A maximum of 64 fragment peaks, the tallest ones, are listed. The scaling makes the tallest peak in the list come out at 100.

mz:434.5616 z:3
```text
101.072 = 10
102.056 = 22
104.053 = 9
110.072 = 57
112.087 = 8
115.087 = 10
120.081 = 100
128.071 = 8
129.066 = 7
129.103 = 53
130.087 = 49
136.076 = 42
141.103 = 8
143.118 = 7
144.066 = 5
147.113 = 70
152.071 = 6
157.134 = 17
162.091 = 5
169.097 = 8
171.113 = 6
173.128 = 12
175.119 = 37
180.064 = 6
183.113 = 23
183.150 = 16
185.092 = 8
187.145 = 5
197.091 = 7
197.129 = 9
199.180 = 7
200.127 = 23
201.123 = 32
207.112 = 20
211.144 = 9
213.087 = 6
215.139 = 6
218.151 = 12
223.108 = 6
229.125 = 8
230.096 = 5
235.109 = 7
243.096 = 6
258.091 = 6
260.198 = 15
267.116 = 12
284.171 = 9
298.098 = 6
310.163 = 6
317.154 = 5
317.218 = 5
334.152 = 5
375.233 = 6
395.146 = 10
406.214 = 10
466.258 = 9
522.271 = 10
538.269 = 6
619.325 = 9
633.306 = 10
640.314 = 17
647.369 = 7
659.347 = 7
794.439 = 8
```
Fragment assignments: y1 = 147.113; y2 = 260.198; y3 = 317.218; y7 = 647.369; y8 = 794.439; y9(2+) = 466.258; b2 = 211.144; y1-H2O = 129.103; y1-NH3 = 130.087; a2 = 183.150; H immonium = 110.072; F immonium = 120.081
First choice: IPC[+57.0215]HFTGTAGIK
Estimated confidence: secure, 99%
Monoisotopic mass: 1300.6598 Da
Bonds covered: 7 of 11
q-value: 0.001
Protein: Fatty acid amide hydrolase 1 (faah-1, Q17449)
Location: 241-252
Measured neutral mass: 1300.663 Da
Stretches of unproven order: I1-P2, T6-A9

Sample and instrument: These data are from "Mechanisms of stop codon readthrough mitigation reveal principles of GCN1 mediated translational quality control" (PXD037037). Organisms in this study: Caenorhabditis elegans and Homo sapiens. Protein cleavage by trypsin. Peptides were fragmented with HCD and the spectra were recorded on Q Exactive HF.